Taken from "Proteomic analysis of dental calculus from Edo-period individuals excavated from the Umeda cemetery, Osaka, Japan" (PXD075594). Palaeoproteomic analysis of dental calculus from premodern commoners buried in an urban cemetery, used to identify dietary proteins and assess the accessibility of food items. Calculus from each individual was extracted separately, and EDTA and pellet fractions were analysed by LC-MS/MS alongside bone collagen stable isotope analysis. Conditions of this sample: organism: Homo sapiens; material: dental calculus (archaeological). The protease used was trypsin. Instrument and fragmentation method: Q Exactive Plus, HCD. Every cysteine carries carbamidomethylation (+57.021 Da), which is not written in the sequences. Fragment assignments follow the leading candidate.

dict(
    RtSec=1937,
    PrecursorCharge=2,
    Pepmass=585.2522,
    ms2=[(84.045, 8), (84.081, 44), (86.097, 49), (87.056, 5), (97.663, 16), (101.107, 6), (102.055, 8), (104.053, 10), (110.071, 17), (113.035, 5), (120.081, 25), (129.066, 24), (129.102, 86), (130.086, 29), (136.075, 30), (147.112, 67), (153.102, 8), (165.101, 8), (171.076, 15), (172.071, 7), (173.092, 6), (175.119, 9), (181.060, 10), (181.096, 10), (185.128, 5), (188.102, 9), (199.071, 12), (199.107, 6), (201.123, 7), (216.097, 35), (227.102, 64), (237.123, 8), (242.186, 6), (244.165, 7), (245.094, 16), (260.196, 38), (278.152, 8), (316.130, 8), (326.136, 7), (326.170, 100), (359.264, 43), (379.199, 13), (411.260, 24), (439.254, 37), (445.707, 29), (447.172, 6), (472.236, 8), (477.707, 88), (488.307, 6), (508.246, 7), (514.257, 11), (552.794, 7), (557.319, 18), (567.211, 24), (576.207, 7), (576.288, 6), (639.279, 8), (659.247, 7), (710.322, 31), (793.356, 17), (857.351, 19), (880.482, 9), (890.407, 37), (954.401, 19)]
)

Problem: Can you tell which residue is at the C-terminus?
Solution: K (lysine).

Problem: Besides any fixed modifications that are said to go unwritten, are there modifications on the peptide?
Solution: Affirmative: oxidation on M4.

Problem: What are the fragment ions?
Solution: [(147.11, "y1"), (278.15, "y2"), (379.20, "y3"), (508.25, "y4"), (639.28, "y5"), (710.32, "y6"), (857.35, "y7"), (954.40, "y8"), (477.71, "y8^2"), (216.10, "b2"), (129.10, "y1-18"), (130.09, "y1-17"), (793.36, "y7-64"), (890.41, "y8-64"), (445.71, "y8-64^2"), (199.07, "b2-17"), (188.10, "a2"), (316.13, "internal-PM(+15.99)A"), (447.17, "internal-PM(+15.99)AM"), (84.05, "Imm-E-18"), (84.08, "Imm-K-17"), (87.06, "Imm-N"), (101.11, "Imm-K"), (102.06, "Imm-E"), (104.05, "Imm-M")]

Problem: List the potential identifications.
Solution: TNPM(+15.99)AMETMK 99%

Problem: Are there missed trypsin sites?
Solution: No missed sites.

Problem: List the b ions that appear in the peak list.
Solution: b2.

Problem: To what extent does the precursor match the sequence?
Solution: We calculate m/z 585.2536, so the error is -2.4 ppm.